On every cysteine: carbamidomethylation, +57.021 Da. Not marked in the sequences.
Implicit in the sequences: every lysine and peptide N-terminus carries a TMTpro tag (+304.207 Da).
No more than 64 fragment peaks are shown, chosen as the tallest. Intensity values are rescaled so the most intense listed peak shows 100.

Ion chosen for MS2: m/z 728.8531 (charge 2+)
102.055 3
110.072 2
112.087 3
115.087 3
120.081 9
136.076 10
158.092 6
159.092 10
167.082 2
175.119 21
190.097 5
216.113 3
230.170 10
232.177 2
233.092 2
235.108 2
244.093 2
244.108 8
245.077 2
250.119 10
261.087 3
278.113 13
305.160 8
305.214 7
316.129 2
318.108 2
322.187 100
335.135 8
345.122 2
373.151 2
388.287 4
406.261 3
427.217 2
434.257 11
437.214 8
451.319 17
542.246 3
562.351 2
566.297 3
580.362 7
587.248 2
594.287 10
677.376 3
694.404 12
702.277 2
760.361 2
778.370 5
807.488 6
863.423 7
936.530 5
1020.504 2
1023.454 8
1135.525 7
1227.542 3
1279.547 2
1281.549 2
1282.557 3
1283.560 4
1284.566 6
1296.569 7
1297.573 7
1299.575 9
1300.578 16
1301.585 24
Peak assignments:
- y1 +R, 175.119
- y2 +F, 322.187
- y3 +D, 437.214
- y7, 863.423
- y8 +C, 1023.454
- b1 +E, 434.257
- b2 +C, 594.287
- b4 +PS, 778.370
- b6 +LE, 1020.504
- b7 +D, 1135.525
- y1-NH3, 158.092
- y2-NH3, 305.160
- b4-H2O, 760.361
- a1, 406.261
- a2, 566.297
- internal ED, 245.077
- internal CPS, 345.122
- internal PSLE, 427.217
- internal PSLED, 542.246
- immonium E, 102.055
- immonium R-NH3, 112.087
- immonium F, 120.081
- intact tag, 305.214
Likeliest peptide: ECPSLEDFR
Match confidence: 0.90
Modifications: only the fixed ones
Precursor mass error: -5.0 ppm
Matched intensity: 49%
Backbone bonds with an ion: 6 of 8
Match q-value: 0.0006

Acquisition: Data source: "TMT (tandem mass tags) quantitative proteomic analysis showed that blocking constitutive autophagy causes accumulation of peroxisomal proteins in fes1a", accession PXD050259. Origin (species): Arabidopsis thaliana. Experimental condition: material: seedlings; medium: MS solid medium. The digesting enzyme was trypsin. Run on Q Exactive HF, fragmented with HCD.